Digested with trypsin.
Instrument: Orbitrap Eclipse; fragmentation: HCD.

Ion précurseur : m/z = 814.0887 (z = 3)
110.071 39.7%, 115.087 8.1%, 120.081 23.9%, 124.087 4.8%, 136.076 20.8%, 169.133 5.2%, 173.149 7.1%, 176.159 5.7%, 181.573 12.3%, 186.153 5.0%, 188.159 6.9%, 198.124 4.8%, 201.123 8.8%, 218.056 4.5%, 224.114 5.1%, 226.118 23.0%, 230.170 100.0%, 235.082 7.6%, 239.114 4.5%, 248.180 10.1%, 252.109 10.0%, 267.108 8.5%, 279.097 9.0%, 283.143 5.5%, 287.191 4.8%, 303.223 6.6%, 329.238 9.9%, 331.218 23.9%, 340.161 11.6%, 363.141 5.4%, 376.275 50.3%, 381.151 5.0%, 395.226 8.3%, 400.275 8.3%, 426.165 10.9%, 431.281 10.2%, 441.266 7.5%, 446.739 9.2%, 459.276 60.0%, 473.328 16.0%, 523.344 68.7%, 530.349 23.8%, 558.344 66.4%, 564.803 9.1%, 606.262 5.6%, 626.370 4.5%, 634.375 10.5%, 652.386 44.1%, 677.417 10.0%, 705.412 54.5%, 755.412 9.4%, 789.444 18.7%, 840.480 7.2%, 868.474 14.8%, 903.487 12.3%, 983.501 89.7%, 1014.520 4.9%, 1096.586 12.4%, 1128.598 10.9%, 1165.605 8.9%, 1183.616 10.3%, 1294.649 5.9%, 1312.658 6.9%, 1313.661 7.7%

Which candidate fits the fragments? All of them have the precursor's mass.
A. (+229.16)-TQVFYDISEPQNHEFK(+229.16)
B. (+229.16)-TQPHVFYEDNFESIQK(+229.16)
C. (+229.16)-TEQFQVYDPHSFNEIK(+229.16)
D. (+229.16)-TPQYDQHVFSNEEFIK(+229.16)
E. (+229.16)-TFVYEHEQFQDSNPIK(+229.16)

Chosen: A ((+229.16)-TQVFYDISEPQNHEFK(+229.16)). Compare the matched b and y ions: 17 for A, 3 for B, 2 for C, 2 for D and 2 for E.

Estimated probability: 99%
Marked peaks: 376.275 [y1] | 523.344 [y2] | 652.386 [y3] | 789.444 [y4] | 395.226 [y4++] | 903.487 [y5] | 1128.598 [y7] | 564.803 [y7++] | 331.218 [b1] | 459.276 [b2] | 558.344 [b3] | 705.412 [b4] | 868.474 [b5] | 983.501 [b6] | 1096.586 [b7] | 1183.616 [b8] | 1312.658 [b9] | 634.375 [y3-H2O] | 1014.520 [y6-NH3] | 441.266 [b2-H2O] | 1165.605 [b8-H2O] | 1294.649 [b9-H2O] | 303.223 [a1] | 431.281 [a2] | 530.349 [a3] | 677.417 [a4] | 840.480 [a5] | 198.124 [internal PQ-CO] | 201.123 [internal IS] | 224.114 [internal NH-CO] | 226.118 [internal PQ] | 239.114 [internal HE-CO] | 252.109 [internal NH] | 267.108 [internal HE] | 279.097 [internal YD] | 340.161 [internal PQN] | 363.141 [internal NHE-H2O] | 381.151 [internal NHE] | 426.165 [internal FYD] | 606.262 [internal PQNHE] | 110.071 [immonium H] | 120.081 [immonium F] | 136.076 [immonium Y] | 230.170 [cleaved tag] | 1313.661 [b9 iso1]